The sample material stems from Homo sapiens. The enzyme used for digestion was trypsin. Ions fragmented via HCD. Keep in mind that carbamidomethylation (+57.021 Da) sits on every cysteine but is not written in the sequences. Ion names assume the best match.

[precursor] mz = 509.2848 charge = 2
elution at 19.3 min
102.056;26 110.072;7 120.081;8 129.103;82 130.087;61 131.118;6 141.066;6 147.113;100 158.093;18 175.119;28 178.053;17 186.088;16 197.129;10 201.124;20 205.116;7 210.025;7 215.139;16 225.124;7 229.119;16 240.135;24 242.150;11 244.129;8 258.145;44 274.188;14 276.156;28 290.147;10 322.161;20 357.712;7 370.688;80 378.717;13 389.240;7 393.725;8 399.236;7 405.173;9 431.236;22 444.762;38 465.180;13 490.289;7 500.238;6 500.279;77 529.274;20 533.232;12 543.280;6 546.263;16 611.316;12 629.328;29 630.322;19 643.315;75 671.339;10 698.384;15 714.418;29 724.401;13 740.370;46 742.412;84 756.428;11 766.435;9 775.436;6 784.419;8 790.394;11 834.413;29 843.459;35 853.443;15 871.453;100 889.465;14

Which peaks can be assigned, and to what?
y1 +K 147.113; y2 +E 276.156; y3 +L 389.240; y4 +T 490.289; y6 +RE 775.436; y7^2 +L 444.762; b3 +ELR 399.236; b5 +ET 629.328; b6 +L 742.412; b7 +E 871.453; y1-18 129.103; y1-17 130.087; y2-18 258.145; b2-18 225.124; b5-18 611.316; b6-18 724.401; b7-18 853.443; a1 102.056; a2 215.139; a6 714.418; a7 843.459; prec-18^2 500.279

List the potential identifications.
- ELRETLEK (prob. 0.99)